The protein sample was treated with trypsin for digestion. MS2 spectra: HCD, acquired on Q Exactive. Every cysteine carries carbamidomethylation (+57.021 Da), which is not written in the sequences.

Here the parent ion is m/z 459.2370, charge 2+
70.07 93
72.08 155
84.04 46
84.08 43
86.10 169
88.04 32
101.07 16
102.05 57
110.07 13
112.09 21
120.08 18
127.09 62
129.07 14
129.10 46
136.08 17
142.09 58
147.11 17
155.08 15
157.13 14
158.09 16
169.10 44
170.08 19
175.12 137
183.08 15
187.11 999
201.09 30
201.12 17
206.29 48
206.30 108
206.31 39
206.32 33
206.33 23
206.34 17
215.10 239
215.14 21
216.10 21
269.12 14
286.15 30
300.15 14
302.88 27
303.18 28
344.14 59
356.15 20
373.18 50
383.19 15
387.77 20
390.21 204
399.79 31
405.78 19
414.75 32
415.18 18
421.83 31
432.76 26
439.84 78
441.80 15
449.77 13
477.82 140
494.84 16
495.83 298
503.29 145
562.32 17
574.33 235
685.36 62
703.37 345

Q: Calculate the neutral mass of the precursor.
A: By the relation M = (m/z − 1.00728) × 2, M is 916.459 Da.

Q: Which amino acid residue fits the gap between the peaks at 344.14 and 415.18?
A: Spacing 71.04 -> alanine (A), residue mass 71.04.

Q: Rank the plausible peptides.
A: DVEALSQR (0.99)

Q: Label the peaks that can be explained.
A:
| m/z | ion |
|---|---|
| 187.11 | a2 |
| 703.37 | y6 |
| 215.10 | b2 |
| 574.33 | y5 |
| 390.21 | y3 |
| 86.10 | imm(L/I) |
| 72.08 | imm(V) |
| 503.29 | y4 |
| 175.12 | y1 |
| 685.36 | y6-H2O |
| 344.14 | b3 |
| 102.05 | imm(E) |
| 373.18 | y3-NH3 |
| 84.04 | imm(E-H2O) |
| 88.04 | a1 |
| 201.09 | internal EA |
| 286.15 | y2-NH3 |
| 303.18 | y2 |
| 216.10 | internal SQ |
| 112.09 | imm(R-NH3) |
| 415.18 | b4 |
| 201.12 | internal LS |
| 101.07 | imm(Q) |
| 158.09 | y1-NH3 |
| 183.08 | internal EA-H2O |
| 300.15 | internal VEA |

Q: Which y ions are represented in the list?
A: y1, y2, y3, y4, y5 and y6.

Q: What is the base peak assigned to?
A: m/z 187.11 is labelled a2, which refers to the first 2 residues (DV), charge 1+, minus CO.

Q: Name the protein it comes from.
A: Myosin-10 (Myh10, Q61879), residues 1400 to 1407.

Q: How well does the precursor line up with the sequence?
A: Using the theoretical m/z of 459.2380, one obtains an error of -2.1 ppm.